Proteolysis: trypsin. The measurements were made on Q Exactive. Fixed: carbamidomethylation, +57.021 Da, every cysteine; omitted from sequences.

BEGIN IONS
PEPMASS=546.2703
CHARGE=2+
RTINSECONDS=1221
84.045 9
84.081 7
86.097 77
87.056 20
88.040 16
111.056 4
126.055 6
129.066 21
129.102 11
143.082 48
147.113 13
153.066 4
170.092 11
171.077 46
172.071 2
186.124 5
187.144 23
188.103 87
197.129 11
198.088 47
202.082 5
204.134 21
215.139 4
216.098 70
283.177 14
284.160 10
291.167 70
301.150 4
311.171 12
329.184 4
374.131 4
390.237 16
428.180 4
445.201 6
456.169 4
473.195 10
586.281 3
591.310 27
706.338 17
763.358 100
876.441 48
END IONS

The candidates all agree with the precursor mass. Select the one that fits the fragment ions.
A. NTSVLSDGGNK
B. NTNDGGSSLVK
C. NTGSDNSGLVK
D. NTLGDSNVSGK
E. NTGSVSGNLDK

D (NTLGDSNVSGK). Matched b and y ion counts: 3 for A, 3 for B, 3 for C, 10 for D and 3 for E.

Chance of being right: 99%
Fragment assignments: imm K-NH3 (84.081); imm L/I (86.097); a1 (87.056); imm D (88.040); y1-H2O (129.102); y1 (147.113); y2-H2O (186.124); TL-CO internal (187.144); a2 (188.103); TL-H2O internal (197.129); b2-H2O (198.088); SN internal (202.082); y2 (204.134); TL internal (215.139); b2 (216.098); y3 (291.167); SNV internal (301.150); b3-H2O (311.171); b3 (329.184); GDSN internal (374.131); y4 (390.237); y6 (591.310); y7 (706.338); y8 (763.358); y9 (876.441)